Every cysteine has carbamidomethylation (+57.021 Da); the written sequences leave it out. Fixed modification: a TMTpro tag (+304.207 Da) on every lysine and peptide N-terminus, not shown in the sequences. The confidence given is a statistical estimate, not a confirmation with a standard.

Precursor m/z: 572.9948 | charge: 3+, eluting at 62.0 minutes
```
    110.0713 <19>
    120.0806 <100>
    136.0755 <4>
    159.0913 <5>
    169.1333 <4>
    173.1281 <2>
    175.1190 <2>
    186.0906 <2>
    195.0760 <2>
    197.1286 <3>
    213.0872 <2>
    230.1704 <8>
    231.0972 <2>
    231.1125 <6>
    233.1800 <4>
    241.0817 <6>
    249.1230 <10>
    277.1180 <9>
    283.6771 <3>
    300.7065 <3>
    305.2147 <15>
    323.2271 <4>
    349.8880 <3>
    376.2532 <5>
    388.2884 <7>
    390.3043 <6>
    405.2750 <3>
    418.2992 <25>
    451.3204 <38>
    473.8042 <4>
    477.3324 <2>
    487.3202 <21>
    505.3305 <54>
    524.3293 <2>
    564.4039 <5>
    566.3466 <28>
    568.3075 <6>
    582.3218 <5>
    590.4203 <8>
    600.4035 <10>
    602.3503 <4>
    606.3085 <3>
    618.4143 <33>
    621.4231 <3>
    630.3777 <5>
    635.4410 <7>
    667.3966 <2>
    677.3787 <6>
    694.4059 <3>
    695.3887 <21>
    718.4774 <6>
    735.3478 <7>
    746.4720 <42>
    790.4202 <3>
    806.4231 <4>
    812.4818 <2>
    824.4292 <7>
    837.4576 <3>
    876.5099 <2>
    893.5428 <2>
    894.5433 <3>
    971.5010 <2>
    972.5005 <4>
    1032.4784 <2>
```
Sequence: LSLQFEEDK, probability 99%
Molecular formula: C65[13C]14H127N13[15N]4O24 | Calculated monoisotopic mass: 1715.9591 Da | Error: +2.0 ppm | Backbone bonds with an ion: 8 of 8 | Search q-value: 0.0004 | Observed mass: 1715.963 Da
Assignments: 120.0806: Imm-F, 249.1230: internal FE-CO, 277.1180: internal FE, 283.6771: y2 2+, 305.2147: tag ion, 390.3043: a1, 418.2992: b1, 451.3204: y1, 477.3324: a2, 487.3202: b2-H2O, 505.3305: b2, 566.3466: y2, 590.4203: a3, 600.4035: b3-H2O, 618.4143: b3, 677.3787: y3-H2O, 695.3887: y3, 718.4774: a4, 746.4720: b4, 806.4231: y4-H2O, 824.4292: y4, 876.5099: b5-NH3, 893.5428: b5, 971.5010: y5

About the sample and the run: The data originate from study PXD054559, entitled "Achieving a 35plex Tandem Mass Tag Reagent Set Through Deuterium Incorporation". Sample origin: Homo sapiens. The enzyme used for digestion was trypsin. Fragmentation was done with HCD.